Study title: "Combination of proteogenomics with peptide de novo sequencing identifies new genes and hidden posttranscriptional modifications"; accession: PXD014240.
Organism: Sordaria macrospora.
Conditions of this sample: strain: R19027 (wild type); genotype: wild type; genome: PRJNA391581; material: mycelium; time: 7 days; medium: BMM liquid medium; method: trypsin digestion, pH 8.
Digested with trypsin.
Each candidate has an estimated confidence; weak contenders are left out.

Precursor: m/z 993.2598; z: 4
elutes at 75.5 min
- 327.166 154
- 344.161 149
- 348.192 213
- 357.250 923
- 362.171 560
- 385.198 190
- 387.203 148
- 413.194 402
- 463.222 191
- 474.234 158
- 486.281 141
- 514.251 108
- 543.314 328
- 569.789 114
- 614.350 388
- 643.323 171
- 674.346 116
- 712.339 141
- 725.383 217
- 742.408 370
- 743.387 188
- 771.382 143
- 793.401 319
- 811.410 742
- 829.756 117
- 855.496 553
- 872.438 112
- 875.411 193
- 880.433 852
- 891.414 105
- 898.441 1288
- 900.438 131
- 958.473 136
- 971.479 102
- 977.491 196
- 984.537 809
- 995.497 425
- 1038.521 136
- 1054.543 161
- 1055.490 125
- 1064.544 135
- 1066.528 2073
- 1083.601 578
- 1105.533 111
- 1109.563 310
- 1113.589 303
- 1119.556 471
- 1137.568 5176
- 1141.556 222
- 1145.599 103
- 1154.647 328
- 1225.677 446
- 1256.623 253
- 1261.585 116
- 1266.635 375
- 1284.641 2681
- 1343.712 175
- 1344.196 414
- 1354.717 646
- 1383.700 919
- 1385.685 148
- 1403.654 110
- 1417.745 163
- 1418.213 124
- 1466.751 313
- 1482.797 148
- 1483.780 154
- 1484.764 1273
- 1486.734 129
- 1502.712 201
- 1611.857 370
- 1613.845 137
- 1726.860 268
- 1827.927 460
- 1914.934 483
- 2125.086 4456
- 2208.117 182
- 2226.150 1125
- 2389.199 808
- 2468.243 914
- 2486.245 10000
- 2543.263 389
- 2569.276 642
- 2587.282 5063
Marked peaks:
m/z 357.250: y3
m/z 543.314: y5
m/z 614.350: y6
m/z 742.408: y7
m/z 855.496: y8
m/z 984.537: y9
m/z 1083.601: y10
m/z 1154.647: y11
m/z 1225.677: y12
m/z 1354.717: y13
m/z 1482.797: y14
m/z 1611.857: y15
m/z 1726.860: y16
m/z 1827.927: y17
m/z 1914.934: y18
m/z 2125.086: y20
m/z 2226.150: y21
m/z 1113.589: y21++
m/z 2389.199: y22
m/z 2486.245: y23
m/z 2587.282: y24
m/z 1343.712: y25++
m/z 413.194: b4
m/z 712.339: b7
m/z 811.410: b8
m/z 898.441: b9
m/z 995.497: b10
m/z 1066.528: b11
m/z 1137.568: b12
m/z 1284.641: b13
m/z 1383.700: b14
m/z 1484.764: b15
m/z 1119.556: b32+++
m/z 725.383: y7-NH3
m/z 1054.543: y20-NH3++
m/z 2208.117: y21-H2O
m/z 2468.243: y23-H2O
m/z 2569.276: y24-H2O
m/z 793.401: b8-H2O
m/z 880.433: b9-H2O
m/z 977.491: b10-H2O
m/z 1266.635: b13-H2O
m/z 1466.751: b15-H2O
m/z 385.198: a4
m/z 327.166: int(SPAA)
m/z 344.161: int(TPY-H2O)
m/z 348.192: int(FVT)
m/z 362.171: int(TPY)
m/z 387.203: int(PAAF)
m/z 463.222: int(TPYT)
m/z 514.251: int(PLSTD)
Hits:
1. GFAHPTTVSPAAFVTPYTPLSTDEKEAAVEIQAGEPIK | 0.99
Modified residues: none | Formula: C180H277N43O58 | Share of listed intensity explained: 90% | Bond coverage: 28 of 37 | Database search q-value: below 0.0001 | Protein match: Curved DNA-binding protein (SMACR_01860, A0A8S8ZYR5) | Location: 74-111 | Precursor neutral mass: 3969.010 Da | Order not fixed by the main ion series: G1-H4, P5-T7, P19-L20, G34-E35, P36-K38